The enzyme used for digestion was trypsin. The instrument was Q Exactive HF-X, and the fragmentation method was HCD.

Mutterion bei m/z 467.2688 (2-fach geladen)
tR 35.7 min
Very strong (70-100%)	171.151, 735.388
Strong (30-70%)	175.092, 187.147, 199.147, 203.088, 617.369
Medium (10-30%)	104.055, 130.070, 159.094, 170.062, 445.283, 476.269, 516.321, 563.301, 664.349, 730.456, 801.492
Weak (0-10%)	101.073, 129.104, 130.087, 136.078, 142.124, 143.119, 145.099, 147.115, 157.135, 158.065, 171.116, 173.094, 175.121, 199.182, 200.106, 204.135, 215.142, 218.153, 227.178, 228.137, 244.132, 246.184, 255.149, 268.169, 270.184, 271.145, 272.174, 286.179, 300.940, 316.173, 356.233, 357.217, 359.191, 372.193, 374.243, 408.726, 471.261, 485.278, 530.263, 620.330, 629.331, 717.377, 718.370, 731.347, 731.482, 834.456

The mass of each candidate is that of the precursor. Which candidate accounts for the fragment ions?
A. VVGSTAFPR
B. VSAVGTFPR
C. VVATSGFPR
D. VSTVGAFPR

Answer C: VVATSGFPR. Count of matched b and y ions: 5 for A, 4 for B, 9 for C and 3 for D.

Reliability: 0.99
Assignments: 735.388 is y7, 171.151 is a2, 199.147 is b2, 664.349 is y6, 563.301 is y5, 476.269 is y4, 255.149 is y2-NH3, 717.377 is y7-H2O, 834.456 is y8, 270.184 is b3, 359.191 is y7-H2O^2+, 272.174 is y2, 175.121 is y1, 408.726 is y8-H2O^2+
Looks chimeric with: MAITAAQVK/2 at m/z 466.77, with 147.115 is y1, 203.088 is b2, 246.184 is y2, 316.173 is b3, 374.243 is y3, 445.283 is y4, 516.321 is y5, 617.369 is y6, 730.456 is y7, 801.492 is y8